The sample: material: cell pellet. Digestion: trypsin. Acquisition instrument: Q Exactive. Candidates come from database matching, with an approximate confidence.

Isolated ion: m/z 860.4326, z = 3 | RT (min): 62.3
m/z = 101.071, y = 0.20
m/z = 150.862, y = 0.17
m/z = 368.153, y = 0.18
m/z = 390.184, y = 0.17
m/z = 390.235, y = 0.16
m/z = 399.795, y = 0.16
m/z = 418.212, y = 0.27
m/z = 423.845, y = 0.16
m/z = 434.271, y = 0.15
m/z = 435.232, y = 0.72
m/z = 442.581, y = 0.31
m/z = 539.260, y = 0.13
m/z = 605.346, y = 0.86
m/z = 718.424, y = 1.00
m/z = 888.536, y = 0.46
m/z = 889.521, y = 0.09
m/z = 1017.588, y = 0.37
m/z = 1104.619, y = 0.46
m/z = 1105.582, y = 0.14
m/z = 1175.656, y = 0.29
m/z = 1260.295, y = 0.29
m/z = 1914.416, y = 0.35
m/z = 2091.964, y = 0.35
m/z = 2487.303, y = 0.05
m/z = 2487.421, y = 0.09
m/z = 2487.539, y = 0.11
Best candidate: LSNTGTAELSC(+57.02)QAAASEGIIGLPYR
Probability: 90%
Explained intensity: 60%
Bonds covered: 7 of 24
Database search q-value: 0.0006
Protein match: Alpha-2-macroglobulin domain-containing protein (HMPREF9195_01660, A0AA87NR55)
Order not shown by the fragments: L1-A14, G18-I19, G21-L22, P23-R25
Explained peaks: 718.42 -> y6 | 605.35 -> y5 | 435.23 -> y3 | 888.54 -> y8 | 1104.62 -> y10 | 1017.59 -> y9 | 1175.66 -> y11 | 418.21 -> y3-NH3 | 101.07 -> imm. Q